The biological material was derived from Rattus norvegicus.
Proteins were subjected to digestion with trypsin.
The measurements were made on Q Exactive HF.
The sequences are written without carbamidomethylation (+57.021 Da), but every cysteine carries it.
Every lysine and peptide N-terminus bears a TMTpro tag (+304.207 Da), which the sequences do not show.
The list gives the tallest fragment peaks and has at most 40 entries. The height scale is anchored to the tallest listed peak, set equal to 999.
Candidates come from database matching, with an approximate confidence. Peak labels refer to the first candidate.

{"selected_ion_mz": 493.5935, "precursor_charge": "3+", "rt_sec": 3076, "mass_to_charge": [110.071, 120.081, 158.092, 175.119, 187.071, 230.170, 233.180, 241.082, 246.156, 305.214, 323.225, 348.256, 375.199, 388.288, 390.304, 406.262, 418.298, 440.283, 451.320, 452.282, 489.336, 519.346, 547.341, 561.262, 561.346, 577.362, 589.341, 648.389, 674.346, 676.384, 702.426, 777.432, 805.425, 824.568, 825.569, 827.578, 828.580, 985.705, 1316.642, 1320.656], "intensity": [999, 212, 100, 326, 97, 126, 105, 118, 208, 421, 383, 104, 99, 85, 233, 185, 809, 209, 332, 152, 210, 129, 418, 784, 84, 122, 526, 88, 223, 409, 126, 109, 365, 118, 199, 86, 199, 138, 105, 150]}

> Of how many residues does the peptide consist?
A total of 10 residues.

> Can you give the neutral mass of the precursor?
Multiplying (m/z − 1.00728) by 3 gives a neutral mass of 1477.759 Da.

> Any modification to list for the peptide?
No, there is none to report.

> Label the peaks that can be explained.
175.12 is y1 +R, 246.16 is y2 +A, 375.20 is y3 +E, 561.26 is y5 +GE, 674.35 is y6 +L, 418.30 is b1 +I, 547.34 is b2 +E, 676.38 is b3 +E, 805.43 is b4 +E, 158.09 is y1-NH3, 390.30 is a1, 519.35 is a2, 648.39 is a3, 777.43 is a4, 187.07 is internal GE, 305.21 is tag ion

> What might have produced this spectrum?
IEEELGEEAR (almost certain, 99%)

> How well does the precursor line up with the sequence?
Theoretical m/z 493.5934; mass error +0.1 ppm.

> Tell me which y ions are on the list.
y1, y2, y3, y5 and y6.

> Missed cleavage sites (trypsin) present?
The peptide contains none.

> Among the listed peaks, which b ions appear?
b1, b2, b3 and b4.